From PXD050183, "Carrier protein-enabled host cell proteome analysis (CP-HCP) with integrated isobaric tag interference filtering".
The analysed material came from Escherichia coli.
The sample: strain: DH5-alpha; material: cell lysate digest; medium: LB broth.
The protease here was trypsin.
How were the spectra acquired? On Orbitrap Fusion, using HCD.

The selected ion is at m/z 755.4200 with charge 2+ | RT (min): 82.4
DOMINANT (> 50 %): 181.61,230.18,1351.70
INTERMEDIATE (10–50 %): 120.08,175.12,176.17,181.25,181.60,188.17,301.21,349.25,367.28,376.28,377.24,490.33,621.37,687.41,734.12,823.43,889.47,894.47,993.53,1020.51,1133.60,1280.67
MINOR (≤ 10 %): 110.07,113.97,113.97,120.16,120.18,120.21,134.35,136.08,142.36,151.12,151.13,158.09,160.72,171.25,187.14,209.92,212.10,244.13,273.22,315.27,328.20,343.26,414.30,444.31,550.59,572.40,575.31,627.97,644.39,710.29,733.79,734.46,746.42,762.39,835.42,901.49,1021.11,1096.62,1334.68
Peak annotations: {"120.08": "immonium F", "158.09": "y1-NH3", "175.12": "y1", "328.20": "y3-NH3", "349.25": "a1", "377.24": "b1", "490.33": "b2", "621.37": "b3", "687.41": "y7", "746.42": "parent-H2O^2", "823.43": "b5", "889.47": "y9", "894.47": "b6", "993.53": "b7", "1020.51": "y10", "1133.60": "y11"}
Top candidate: [TMT6plex]-FLMSDAVTAGLR
Estimated probability: 0.99
Close rivals: none close
Modifications: a TMT 6/10/11-plex tag on the N-terminus | Chemical formula: C64[13C]4H113N16[15N]O19S | Calculated monoisotopic mass: 1508.8224 Da | Precursor mass error: +2.0 ppm | Matched intensity: 32% | Bonds covered: 7 of 11 | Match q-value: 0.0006 | Protein match: Protein YchN (ychN, P0AB53) | Location: 40-51 | Measured neutral mass: 1508.825 Da